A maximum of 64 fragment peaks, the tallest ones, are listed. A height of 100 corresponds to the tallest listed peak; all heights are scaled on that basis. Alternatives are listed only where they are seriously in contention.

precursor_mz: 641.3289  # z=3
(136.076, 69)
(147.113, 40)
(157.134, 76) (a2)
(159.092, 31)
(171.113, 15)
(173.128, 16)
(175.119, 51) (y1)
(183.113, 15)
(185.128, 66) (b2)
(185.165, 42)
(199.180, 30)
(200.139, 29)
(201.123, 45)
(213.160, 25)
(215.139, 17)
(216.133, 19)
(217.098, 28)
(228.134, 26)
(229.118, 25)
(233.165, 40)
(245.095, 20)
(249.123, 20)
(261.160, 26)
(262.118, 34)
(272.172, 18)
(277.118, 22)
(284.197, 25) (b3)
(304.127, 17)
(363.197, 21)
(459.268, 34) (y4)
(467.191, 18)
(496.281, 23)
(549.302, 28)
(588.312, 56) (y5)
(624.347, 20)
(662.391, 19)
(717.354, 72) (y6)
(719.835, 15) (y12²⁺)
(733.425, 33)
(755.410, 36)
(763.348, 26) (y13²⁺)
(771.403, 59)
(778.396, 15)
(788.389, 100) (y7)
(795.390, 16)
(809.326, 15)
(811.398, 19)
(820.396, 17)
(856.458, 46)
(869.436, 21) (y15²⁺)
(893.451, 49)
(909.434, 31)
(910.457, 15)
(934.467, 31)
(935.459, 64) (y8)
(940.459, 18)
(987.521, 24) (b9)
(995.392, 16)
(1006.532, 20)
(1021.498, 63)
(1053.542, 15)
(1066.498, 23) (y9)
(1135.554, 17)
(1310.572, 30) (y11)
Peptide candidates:
* ALVLSKDEMFAEENGLR | confident
Chemical formula: C83H136N22O28S | Intensity explained: 34% | Bond coverage: 12 of 16 | Protein: VWFA domain-containing protein (pdam_00007340, A0A3M6V1K1) | Neutral mass: 1920.965 Da

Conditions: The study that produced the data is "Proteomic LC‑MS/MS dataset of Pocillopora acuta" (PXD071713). Source species: Pocillopora acuta. The sample: material: whole larvae (pool of 10); time: stage 4 settler. Enzymatic digestion was performed using trypsin. Recorded with HCD fragmentation (instrument: Q Exactive HF).